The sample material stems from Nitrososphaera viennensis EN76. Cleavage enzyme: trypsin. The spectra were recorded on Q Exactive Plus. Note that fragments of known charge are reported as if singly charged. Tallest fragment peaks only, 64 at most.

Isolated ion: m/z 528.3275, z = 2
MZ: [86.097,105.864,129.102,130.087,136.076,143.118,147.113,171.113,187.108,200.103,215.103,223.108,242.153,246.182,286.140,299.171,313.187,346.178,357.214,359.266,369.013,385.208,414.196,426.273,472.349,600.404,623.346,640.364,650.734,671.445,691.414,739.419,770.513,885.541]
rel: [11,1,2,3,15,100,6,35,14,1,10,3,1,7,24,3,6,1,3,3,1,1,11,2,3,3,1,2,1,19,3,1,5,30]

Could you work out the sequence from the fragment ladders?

The precursor, m/z 528.3275 with charge state 2+, has neutral mass 1054.640 Da.

y-ion series, C-terminus onward, starting at 19.018 (water plus a proton):
y1 147.113: +128.095 = K
y2 246.182: +99.069 = V
y3 359.266: +113.084 = L/I
y4 472.349: +113.083 = L/I
y5 600.404: +128.055 = Q
y6 671.445: +71.041 = A
y7 770.513: +99.068 = V
y8 885.541: +115.028 = D
From: last y ion; to: whole peptide (MH+); difference: 170.11 = a gap that could be A + V, or G + L/I

b series, read from the N-terminus, starting from a proton (1.007):
b2 171.113: +170.106 = a gap that could be A + V, or G + L/I
b3 286.140: +115.027 = D
b4 385.208: +99.068 = V

Combined: [170.106 Da]DVAQLLVK. These steps give only the mass of each gap. L stands for leucine or isoleucine, which have the same mass.

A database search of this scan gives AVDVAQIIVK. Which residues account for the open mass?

- AV: calculated 170.106, observed 170.106
Its calculated mass is 1054.639 Da, and the precursor gives 1054.640.

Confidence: confident
Labelled peaks:
y_1: 147.113
y_2: 246.182
y_3: 359.266
y_4: 472.349
y_5: 600.404
y_6: 671.445
y_7: 770.513
y_8: 885.541
b_2: 171.113
b_3: 286.140
b_4: 385.208
y_1-H2O: 129.102
y_1-NH3: 130.087
a_2: 143.118
a_4: 357.214
int. VD-CO: 187.108
int. AQ: 200.103
int. VD: 215.103
int. VAQ: 299.171
int. AQI: 313.187
int. DVAQ: 414.196
int. AQII: 426.273
Imm-L/I: 86.097